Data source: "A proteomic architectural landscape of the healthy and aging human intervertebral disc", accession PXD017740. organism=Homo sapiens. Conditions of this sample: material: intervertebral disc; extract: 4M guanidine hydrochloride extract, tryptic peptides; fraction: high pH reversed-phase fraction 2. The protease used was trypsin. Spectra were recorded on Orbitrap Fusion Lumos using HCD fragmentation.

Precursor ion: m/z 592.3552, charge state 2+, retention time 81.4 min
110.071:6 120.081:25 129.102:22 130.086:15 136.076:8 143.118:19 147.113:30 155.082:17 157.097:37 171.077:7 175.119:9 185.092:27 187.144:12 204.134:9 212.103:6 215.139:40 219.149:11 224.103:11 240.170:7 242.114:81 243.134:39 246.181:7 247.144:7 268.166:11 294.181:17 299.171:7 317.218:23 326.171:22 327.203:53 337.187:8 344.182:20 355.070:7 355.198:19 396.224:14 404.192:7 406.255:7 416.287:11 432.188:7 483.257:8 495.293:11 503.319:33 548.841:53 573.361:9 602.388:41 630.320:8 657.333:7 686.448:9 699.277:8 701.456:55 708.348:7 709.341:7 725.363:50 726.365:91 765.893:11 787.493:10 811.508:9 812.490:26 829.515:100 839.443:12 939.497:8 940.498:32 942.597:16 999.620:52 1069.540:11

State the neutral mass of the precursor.
1182.696 Da, found by subtracting 1.00728 from the m/z and multiplying the difference by 2.

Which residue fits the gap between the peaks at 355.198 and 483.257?
With a residue mass of 128.059, glutamine (Q) matches the gap of 128.059.

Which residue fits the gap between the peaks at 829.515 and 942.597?
Observed difference: 113.082. Matching residue: leucine or isoleucine (L/I). Residue mass: 113.084.

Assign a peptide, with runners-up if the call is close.
* SPGIQVVSVGIK (99%)

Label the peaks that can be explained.
- 147.11: y1+
- 317.22: y3+
- 416.29: y4+
- 503.32: y5+
- 602.39: y6+
- 701.46: y7+
- 829.52: y8+
- 942.60: y9+
- 999.62: y10+
- 548.84: y11++
- 185.09: b2+
- 242.11: b3+
- 355.20: b4+
- 483.26: b5+
- 129.10: y1-H2O+
- 130.09: y1-NH3+
- 811.51: y8-H2O+
- 812.49: y8-NH3+
- 406.26: y8-H2O++
- 224.10: b3-H2O+
- 337.19: b4-H2O+
- 157.10: a2+
- 327.20: a4+
- 155.08: PG internal
- 268.17: PGI internal
- 299.17: GIQ internal
- 396.22: PGIQ internal
- 495.29: PGIQV internal